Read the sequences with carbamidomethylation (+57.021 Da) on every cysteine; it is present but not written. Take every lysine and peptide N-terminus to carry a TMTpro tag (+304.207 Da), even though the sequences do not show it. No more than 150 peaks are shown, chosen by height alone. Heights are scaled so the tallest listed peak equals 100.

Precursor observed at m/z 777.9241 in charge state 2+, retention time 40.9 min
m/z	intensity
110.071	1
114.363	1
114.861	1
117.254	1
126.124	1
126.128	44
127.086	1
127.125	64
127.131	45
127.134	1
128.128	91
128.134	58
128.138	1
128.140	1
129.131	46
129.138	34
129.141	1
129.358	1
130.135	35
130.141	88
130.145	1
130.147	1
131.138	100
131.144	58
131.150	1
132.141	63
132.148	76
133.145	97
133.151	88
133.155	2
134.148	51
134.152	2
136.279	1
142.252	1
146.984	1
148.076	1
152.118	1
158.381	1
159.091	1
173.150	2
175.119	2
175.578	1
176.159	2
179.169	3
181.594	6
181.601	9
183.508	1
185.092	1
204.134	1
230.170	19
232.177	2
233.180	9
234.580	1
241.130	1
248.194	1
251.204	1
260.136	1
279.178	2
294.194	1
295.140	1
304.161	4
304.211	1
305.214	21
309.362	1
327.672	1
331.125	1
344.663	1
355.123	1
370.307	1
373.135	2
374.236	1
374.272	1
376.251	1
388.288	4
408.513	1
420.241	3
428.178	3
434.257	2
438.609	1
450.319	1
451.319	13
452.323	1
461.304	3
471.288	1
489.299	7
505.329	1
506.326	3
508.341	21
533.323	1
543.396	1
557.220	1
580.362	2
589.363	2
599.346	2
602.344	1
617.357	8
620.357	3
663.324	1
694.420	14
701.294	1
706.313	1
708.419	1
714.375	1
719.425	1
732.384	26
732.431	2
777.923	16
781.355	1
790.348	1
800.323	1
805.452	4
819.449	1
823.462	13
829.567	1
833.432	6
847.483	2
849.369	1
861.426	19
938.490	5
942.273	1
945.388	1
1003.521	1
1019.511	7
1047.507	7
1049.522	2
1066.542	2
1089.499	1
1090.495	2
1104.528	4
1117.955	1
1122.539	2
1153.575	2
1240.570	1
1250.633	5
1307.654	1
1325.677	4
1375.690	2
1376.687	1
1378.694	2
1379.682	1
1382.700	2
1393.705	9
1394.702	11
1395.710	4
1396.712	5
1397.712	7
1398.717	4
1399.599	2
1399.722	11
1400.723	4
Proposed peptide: PSQDEWGK
Conf.: 0.99
Formula: C57[13C]14H109N13[15N]4O21; Theoretical neutral mass: 1553.8335 Da; Precursor mass error: +0.1 ppm; Intensity explained: 86%; Cleavages seen: 7 of 7; Observed mass: 1553.834 Da
Marked peaks: 451.319 [y1], 508.341 [y2], 694.420 [y3], 823.462 [y4], 938.490 [y5], 1066.542 [y6], 1153.575 [y7], 489.299 [b2], 617.357 [b3], 732.384 [b4], 861.426 [b5], 1047.507 [b6], 1104.528 [b7], 805.452 [y4-H2O], 1049.522 [y6-NH3], 471.288 [b2-H2O], 599.346 [b3-H2O], 714.375 [b4-H2O], 374.272 [a1], 461.304 [a2], 589.363 [a3], 833.432 [a5], 1019.511 [a6], 777.923 [precursor++], 331.125 [int. SQD], 355.123 [int. QDE-H2O], 373.135 [int. QDE], 159.091 [W immonium], 305.214 [tag ion], 126.124 [tag reporter], 126.128 [tag reporter], 127.125 [tag reporter], 127.131 [tag reporter], 127.134 [tag reporter], 128.128 [tag reporter], 128.134 [tag reporter], 128.138 [tag reporter], 128.140 [tag reporter], 129.131 [tag reporter], 129.138 [tag reporter], 129.141 [tag reporter], 130.135 [tag reporter], 130.141 [tag reporter], 130.145 [tag reporter], 130.147 [tag reporter], 131.138 [tag reporter], 131.144 [tag reporter], 131.150 [tag reporter], 132.141 [tag reporter], 132.148 [tag reporter], 133.145 [tag reporter], 133.151 [tag reporter], 133.155 [tag reporter], 134.148 [tag reporter], 134.152 [tag reporter], 452.323 [y1 13C]

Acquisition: The sample comes from Mus musculus. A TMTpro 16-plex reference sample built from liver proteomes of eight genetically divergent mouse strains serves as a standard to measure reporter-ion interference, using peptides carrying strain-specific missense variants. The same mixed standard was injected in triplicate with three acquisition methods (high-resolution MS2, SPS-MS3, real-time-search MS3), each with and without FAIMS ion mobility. The sample: material: liver; mixed channels: liver from 8 mouse strains (129S1/SvImJ, A/J, C57BL/6J, CAST/EiJ, NOD/ShiLtJ, NZO/HlLtJ, PWK/PhJ, WSB/EiJ). Protease for the digest: trypsin. MS instrument: Orbitrap Eclipse | fragmentation: HCD.